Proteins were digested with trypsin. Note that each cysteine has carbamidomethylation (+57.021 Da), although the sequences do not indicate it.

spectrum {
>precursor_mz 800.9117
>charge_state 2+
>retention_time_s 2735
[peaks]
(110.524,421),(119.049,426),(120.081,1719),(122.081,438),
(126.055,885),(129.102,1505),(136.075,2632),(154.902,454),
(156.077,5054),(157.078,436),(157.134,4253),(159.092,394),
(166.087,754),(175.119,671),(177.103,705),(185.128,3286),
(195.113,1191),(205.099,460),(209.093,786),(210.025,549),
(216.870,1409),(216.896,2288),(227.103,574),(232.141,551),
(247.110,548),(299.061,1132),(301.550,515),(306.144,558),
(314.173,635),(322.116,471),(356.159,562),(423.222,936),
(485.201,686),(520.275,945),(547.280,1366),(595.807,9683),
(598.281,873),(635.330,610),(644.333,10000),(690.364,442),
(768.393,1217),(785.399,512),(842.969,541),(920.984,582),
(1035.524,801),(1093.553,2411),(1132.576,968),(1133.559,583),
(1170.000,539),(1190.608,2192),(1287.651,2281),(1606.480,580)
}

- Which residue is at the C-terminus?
  H, histidine.

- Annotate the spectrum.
  156.077 y1+ +H; 356.159 y3+ +AE; 485.201 y4+ +E; 598.281 y5+ +I; 768.393 y7+ +AV; 1093.553 y10+ +PLD; 547.280 y10++; 1190.608 y11+ +P; 595.807 y11++; 1287.651 y12+ +P; 644.333 y12++; 185.128 b2+ +AI; 314.173 b3+ +E; 635.330 y12-H2O++; 157.134 a2+; 195.113 int PP; 209.093 int EP-H2O; 227.103 int EP; 423.222 int PPLD; 520.275 int PPPLD; 157.078 y1+ iso1

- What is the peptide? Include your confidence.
  AIEPPPLDAVIEAEH
Probability: 0.99
Also possible: none close

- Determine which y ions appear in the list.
  y1, y3, y4, y5, y7, y10, y11 and y12.

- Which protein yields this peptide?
  ATP-dependent RNA helicase A (DHX9, Q08211), residues 820 to 834.

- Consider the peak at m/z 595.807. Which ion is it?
  What appears at m/z 595.807 is y11++, namely the last 11 residues (PPLDAVIEAEH), charge 2+.

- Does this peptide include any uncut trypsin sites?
  None.